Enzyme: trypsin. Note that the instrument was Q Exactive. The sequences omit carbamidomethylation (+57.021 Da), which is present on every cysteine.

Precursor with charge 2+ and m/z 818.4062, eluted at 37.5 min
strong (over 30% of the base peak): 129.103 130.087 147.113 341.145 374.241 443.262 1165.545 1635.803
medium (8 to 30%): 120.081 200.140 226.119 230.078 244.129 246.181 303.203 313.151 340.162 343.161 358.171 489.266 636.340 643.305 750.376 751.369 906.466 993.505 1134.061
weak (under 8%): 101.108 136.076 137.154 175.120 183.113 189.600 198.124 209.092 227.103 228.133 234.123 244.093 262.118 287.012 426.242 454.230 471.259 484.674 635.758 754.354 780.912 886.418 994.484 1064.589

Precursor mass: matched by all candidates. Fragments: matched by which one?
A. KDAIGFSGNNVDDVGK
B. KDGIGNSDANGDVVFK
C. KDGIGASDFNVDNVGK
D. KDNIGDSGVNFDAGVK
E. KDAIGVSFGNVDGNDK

It's D: KDNIGDSGVNFDAGVK. Matches among the b and y ions: 4 for A, 5 for B, 6 for C, 16 for D and 3 for E.

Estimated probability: 99%
Explained peaks: 129.103 = y1-H2O; 374.241 = y4; 1165.545 = y12; 147.113 = y1; 443.262 = a4; 341.145 = b3-NH3; 1635.803 = prec; 130.087 = y1-NH3; 244.129 = b2; 303.203 = y3; 226.119 = b2-H2O; 120.081 = imm. F; 489.266 = y5; 750.376 = y7; 230.078 = internal-DN; 358.171 = b3; 246.181 = y2; 643.305 = b6; 906.466 = y9; 636.340 = y6; 200.140 = internal-NI-CO; 993.505 = y10; 343.161 = internal-DNI; 340.162 = b3-H2O; 262.118 = internal-NF; 244.093 = internal-DAG; 454.230 = b4-NH3; 101.108 = a1; 754.354 = y15(2+); 886.418 = b9; 471.259 = b4; 227.103 = b2-NH3; 228.133 = internal-NI; 234.123 = internal-NF-CO